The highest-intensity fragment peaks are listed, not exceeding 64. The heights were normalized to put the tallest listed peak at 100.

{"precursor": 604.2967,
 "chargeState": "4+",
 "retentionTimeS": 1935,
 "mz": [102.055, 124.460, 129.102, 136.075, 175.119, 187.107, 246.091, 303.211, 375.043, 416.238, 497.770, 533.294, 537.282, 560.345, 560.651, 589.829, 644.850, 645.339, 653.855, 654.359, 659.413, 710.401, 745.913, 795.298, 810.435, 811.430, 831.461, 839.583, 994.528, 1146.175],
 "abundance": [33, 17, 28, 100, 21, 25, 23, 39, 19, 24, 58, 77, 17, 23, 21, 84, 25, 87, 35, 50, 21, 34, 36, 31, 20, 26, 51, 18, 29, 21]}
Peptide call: NMDVDGYEAIQLAYGDVKEKR
Est. probability: 99%
Explained intensity: 82%
Source protein: Large ribosomal subunit protein uL3 (rplC, A0A4P9C888)
Protein positions: 40-60
Taxon: Eubacterium maltosivorans
Precursor neutral mass: 2413.158 Da
Annotated peaks:
Imm-E	102.055
Imm-Y	136.075
y1	175.119
b2	246.091
y2	303.211
y7^2+	416.238
y8^2+	497.770
y9^2+	533.294
y4	560.345
y10^2+	589.829
y11-H2O^2+	644.850
y11-NH3^2+	645.339
y11^2+	653.855
y11^2+ M+1	654.359
y5	659.413
y12^2+	710.401
y13^2+	745.913
b7	795.298
y14^2+	810.435
y7	831.461
y8	994.528

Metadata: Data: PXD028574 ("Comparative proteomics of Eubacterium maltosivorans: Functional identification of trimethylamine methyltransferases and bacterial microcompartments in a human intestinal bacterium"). The specimen is from Eubacterium maltosivorans. The sample: material: cells; medium: basal medium with 2.5 g/L peptone and 2.5 g/L yeast extract; time: late exponential phase. Digestion of the proteins employed trypsin. Acquisition details: instrument Orbitrap Exploris 480, fragmentation HCD.